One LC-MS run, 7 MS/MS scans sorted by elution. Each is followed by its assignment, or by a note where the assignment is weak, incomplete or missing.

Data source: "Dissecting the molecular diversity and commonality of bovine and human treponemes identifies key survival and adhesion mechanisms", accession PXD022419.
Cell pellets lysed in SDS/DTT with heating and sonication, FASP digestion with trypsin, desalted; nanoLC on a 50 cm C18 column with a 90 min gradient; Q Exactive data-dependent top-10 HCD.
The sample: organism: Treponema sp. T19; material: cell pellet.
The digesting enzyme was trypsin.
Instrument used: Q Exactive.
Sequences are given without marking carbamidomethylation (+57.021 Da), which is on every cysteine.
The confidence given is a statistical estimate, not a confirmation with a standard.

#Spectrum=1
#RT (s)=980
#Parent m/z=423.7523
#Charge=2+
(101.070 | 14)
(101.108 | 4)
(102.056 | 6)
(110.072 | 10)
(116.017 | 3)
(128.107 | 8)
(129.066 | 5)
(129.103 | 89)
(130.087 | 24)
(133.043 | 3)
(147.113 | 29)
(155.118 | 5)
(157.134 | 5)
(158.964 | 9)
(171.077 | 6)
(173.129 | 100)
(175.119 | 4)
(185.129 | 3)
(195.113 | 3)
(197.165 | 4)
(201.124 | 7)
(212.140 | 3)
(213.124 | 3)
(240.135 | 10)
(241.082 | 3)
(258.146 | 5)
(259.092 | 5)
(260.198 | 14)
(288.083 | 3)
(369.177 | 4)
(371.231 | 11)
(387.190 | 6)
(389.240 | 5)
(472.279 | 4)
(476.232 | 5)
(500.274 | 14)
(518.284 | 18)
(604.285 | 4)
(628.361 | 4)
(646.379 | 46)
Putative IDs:
1. TVKEELK [90%]
Molecular formula: C37H67N9O13
Cleavages seen: 5 of 6
Source protein: Uncharacterized protein (HMPREF9195_01223, A0AA87NUK7)
Residues: 524-530
Order not shown by the fragments: T1-V2
Annotation:
101.108 → K immonium
102.056 → E immonium
129.103 → y1-H2O
130.087 → y1-NH3
147.113 → y1
173.129 → a2
201.124 → b2
240.135 → internal KE-H2O
241.082 → internal EE-H2O
258.146 → internal KE
259.092 → internal EE
260.198 → y2
369.177 → internal KEE-H2O
371.231 → y3-H2O
387.190 → internal KEE
389.240 → y3
500.274 → y4-H2O
518.284 → y4
646.379 → y5

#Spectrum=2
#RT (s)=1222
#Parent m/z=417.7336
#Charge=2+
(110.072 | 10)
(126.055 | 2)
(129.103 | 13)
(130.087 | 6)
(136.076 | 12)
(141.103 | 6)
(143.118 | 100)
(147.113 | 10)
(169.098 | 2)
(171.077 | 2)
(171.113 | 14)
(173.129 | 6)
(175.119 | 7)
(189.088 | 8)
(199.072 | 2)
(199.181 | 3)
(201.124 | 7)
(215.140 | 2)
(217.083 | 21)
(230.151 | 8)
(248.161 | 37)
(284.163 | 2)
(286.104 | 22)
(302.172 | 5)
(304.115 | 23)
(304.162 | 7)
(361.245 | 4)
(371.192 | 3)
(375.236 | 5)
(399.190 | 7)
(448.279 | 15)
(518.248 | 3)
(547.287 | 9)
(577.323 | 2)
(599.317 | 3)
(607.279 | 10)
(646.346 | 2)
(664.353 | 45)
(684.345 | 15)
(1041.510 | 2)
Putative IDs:
1. AVSETVTK [90%]
Molecular formula: C35H63N9O14
Cleavages seen: 5 of 7
Source protein: Fic family protein (HNP76_000556, A0A7W8LL78)
Residues: 74-81
Order not shown by the fragments: A1-V2, T5-V6
Annotation:
129.103 → y1-H2O
130.087 → y1-NH3
143.118 → a2
147.113 → y1
171.113 → b2
173.129 → internal TV-CO
189.088 → internal SE-CO
199.072 → internal SE-H2O
201.124 → internal TV
217.083 → internal SE
230.151 → a3
248.161 → y2
284.163 → internal TVT-H2O
302.172 → internal TVT
448.279 → y4
577.323 → y5
646.346 → y6-H2O
664.353 → y6
Likely co-fragmented peptide: IPAGTQHGDSIR (3+, m/z 417.89): y1 175.119, y3 375.236, y5 547.287, y6 684.345, y10 1041.510

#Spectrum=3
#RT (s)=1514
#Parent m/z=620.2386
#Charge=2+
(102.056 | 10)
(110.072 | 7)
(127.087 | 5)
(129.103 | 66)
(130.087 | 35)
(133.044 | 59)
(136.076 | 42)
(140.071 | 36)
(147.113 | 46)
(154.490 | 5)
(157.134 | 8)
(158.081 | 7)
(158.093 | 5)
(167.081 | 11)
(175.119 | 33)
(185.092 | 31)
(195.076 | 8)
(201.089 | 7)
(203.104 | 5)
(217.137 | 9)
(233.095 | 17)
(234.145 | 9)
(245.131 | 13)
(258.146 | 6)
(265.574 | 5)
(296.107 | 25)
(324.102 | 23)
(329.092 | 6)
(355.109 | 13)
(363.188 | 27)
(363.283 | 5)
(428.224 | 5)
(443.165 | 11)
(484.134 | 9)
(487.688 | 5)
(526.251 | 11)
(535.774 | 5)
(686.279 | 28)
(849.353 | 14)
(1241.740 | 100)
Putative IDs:
1. ETCYCYSEK [95%]
Molecular formula: C51H74N12O20S2
Cleavages seen: 5 of 8
Source protein: DNA topoisomerase (ATP-hydrolyzing) (HMPREF9195_02075, A0AA87TE83)
Residues: 517-525
Order not shown by the fragments: E1-C3, S7-E8
Annotation:
102.056 → a1
129.103 → y1-H2O
130.087 → y1-NH3
133.044 → C(cam) immonium
136.076 → Y immonium
147.113 → y1
203.104 → a2
258.146 → y2-H2O
363.188 → y3
484.134 → internal CYC
526.251 → y4
686.279 → y5
849.353 → y6

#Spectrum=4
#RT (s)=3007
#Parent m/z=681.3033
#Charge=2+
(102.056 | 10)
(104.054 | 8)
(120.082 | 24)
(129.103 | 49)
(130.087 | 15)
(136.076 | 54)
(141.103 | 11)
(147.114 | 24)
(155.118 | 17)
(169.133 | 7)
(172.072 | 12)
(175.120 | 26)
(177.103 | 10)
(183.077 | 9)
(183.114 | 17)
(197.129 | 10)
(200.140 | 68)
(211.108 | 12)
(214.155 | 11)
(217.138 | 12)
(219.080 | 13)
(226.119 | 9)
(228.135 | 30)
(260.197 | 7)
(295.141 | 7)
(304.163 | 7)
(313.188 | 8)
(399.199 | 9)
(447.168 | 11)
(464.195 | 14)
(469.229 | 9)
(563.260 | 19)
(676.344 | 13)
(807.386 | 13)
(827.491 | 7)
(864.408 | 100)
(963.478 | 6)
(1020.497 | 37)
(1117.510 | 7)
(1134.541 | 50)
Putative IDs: no confident match
Seems to contain ions of: NLNGVGMLVCER (2+, m/z 681.34): y1 175.120, b2 228.135, y2 304.163, b4 399.199, y3 464.195, y4 563.260, y5 676.344, y6 807.386, y7 864.408, y8 963.478, y9 1020.497, y10 1134.541

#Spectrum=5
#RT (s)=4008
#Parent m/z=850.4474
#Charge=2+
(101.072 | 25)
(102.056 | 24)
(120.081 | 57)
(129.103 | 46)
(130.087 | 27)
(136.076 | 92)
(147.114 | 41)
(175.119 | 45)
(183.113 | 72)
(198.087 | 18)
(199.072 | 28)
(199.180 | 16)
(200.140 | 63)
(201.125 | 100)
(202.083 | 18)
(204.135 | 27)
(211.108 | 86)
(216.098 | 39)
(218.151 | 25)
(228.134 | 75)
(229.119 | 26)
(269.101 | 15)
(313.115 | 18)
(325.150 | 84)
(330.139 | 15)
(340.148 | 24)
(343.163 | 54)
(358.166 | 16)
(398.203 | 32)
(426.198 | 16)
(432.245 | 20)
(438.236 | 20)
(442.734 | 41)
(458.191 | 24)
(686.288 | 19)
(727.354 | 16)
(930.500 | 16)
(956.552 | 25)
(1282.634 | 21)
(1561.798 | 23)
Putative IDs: no reliable match

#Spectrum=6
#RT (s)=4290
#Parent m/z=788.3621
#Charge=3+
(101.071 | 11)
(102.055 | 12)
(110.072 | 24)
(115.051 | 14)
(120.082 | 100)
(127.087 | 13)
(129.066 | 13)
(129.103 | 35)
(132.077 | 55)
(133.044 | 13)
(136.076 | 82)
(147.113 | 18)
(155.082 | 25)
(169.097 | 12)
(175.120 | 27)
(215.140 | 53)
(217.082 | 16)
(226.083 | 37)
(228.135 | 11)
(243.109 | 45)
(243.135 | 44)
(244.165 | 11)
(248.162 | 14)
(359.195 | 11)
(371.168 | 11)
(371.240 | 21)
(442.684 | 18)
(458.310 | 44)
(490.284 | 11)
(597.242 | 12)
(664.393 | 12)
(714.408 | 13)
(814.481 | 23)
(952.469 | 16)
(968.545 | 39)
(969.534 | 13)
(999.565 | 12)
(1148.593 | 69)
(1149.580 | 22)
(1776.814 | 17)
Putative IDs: not identified

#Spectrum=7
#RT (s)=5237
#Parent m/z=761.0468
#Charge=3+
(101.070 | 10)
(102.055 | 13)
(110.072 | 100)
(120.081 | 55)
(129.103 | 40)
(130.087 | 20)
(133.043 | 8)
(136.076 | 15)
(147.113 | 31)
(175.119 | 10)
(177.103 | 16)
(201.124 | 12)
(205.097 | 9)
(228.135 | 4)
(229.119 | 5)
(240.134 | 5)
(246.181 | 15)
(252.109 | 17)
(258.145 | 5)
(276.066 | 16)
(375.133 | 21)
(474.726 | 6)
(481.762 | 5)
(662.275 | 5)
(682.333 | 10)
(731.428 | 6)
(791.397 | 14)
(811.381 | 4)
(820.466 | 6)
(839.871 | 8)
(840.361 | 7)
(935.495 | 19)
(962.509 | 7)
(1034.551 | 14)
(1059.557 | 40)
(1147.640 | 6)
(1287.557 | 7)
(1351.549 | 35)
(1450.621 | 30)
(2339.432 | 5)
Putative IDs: unidentified